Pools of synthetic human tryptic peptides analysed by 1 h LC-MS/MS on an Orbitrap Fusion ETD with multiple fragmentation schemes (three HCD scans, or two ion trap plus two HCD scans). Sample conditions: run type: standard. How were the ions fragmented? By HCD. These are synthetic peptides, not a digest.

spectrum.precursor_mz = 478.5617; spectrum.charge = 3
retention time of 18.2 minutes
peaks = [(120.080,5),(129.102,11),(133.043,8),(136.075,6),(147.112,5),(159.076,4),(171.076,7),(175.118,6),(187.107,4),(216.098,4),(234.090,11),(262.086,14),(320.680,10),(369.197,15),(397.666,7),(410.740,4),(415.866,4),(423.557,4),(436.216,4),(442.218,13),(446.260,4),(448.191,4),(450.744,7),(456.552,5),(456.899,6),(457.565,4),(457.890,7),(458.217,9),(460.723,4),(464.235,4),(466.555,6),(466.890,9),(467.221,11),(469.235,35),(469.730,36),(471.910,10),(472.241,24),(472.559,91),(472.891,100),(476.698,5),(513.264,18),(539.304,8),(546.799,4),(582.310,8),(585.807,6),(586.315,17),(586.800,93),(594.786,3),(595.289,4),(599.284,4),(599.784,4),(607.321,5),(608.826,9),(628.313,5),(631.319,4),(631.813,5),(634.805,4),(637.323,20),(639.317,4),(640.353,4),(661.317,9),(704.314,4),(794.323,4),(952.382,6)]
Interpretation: C[Carbamidomethyl]TFGRGDTGLGHR
Posterior probability: 99%
Molecular formula: C58H92N22O19S | Theoretical neutral mass: 1432.6630 Da | Intensity explained: 57% | Neutral mass: 1432.663 Da
Fragment ions: 175.12 [y1+]; 369.20 [y3+]; 539.30 [y5+]; 640.35 [y6+]; 320.68 [y6++]; 513.26 [y10++]; 586.80 [y11++]; 637.32 [y12++]; 262.09 [b2+]; 794.32 [b7+]; 397.67 [b7++]; 448.19 [b8++]; 952.38 [b9+]; 476.70 [b9++]; 628.31 [y12-H2O++]; 133.04 [a1+]; 234.09 [a2+]; 472.56 [parent-H2O+++]; 472.89 [parent-NH3+++]; 159.08 [internal-TG]; 120.08 [immonium F]